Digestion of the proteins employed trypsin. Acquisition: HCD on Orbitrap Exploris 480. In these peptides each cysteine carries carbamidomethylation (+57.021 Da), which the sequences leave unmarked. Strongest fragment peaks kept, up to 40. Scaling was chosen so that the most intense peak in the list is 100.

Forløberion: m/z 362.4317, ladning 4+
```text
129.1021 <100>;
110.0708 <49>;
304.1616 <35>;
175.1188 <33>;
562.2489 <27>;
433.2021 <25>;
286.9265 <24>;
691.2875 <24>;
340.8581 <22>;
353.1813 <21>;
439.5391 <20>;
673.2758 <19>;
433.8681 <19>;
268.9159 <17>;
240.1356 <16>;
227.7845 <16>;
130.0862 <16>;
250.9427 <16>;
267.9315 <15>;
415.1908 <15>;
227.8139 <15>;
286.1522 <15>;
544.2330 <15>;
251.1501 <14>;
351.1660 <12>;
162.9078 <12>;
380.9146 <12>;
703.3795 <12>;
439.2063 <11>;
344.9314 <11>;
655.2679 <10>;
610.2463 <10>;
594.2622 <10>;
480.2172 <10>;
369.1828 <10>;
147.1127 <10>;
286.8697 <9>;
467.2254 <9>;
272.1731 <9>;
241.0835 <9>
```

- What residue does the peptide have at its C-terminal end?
  Arginine, written R.

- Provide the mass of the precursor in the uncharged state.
  1445.698 Da. Working: subtract the proton mass 1.00728 from the m/z, then multiply by 4.

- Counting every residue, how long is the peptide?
  It contains 11 residues.

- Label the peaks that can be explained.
  175.12 (y1 +R) | 304.16 (y2 +E) | 433.20 (y3 +E) | 562.25 (y4 +E) | 691.29 (y5 +E) | 286.15 (y2-H2O) | 415.19 (y3-H2O) | 544.23 (y4-H2O) | 673.28 (y5-H2O) | 594.26 (y9-H2O^2+)

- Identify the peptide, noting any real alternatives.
  LKEEQKEEEER (99%)

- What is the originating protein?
  DDRGK domain-containing protein 1 (Ddrgk1, Q80WW9), residues 166 to 176.

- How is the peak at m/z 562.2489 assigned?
  The ion at m/z 562.2489 is y4, corresponding to the last 4 residues (EEER), charge 1+.

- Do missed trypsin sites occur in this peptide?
  The enzyme failed to cut after K2 and K6, giving a count of 2.

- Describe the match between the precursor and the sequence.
  m/z (calc) = 362.4322; error = -1.5 ppm.